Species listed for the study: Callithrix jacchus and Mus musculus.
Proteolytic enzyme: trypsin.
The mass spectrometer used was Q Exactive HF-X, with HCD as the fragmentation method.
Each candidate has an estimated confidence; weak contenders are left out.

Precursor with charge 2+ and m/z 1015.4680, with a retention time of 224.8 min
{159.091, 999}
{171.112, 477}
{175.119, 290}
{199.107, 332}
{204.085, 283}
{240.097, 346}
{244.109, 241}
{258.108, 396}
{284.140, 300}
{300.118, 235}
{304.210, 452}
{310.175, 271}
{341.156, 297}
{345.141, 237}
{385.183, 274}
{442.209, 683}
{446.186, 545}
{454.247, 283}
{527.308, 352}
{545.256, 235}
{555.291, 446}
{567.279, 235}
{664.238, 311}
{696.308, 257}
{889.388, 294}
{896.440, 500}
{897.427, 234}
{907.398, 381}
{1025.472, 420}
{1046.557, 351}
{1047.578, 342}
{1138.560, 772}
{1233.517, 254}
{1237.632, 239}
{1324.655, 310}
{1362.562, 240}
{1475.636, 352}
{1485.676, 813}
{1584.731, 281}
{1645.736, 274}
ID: TSEQVC[Carboxymethyl]SVLESLEQEYK
Confidence: 0.99
Modified residues: carboxymethylation on C6; Molecular formula: C85H136N20O35S; Precursor error: +0.8 ppm; Share of listed intensity explained: 36%; Order not fixed by the main ion series: T1-Q4, S11-L12, Q14-E15, Y16-K17
Identified fragments:
{159.091, 999} ?
{171.112, 477} ?
{175.119, 290} ?
{199.107, 332} ?
{204.085, 283} ?
{240.097, 346} ?
{244.109, 241} ?
{258.108, 396} ?
{284.140, 300} ?
{300.118, 235} b3-H2O
{304.210, 452} ?
{310.175, 271} y2
{341.156, 297} ?
{345.141, 237} SEQ internal
{385.183, 274} ?
{442.209, 683} ?
{446.186, 545} b4
{454.247, 283} ?
{527.308, 352} ?
{545.256, 235} b5
{555.291, 446} ?
{567.279, 235} y4
{664.238, 311} ?
{696.308, 257} y5
{889.388, 294} ?
{896.440, 500} y7
{897.427, 234} ?
{907.398, 381} ?
{1025.472, 420} y8
{1046.557, 351} ?
{1047.578, 342} ?
{1138.560, 772} y9
{1233.517, 254} ?
{1237.632, 239} y10
{1324.655, 310} y11
{1362.562, 240} ?
{1475.636, 352} ?
{1485.676, 813} y12
{1584.731, 281} y13
{1645.736, 274} ?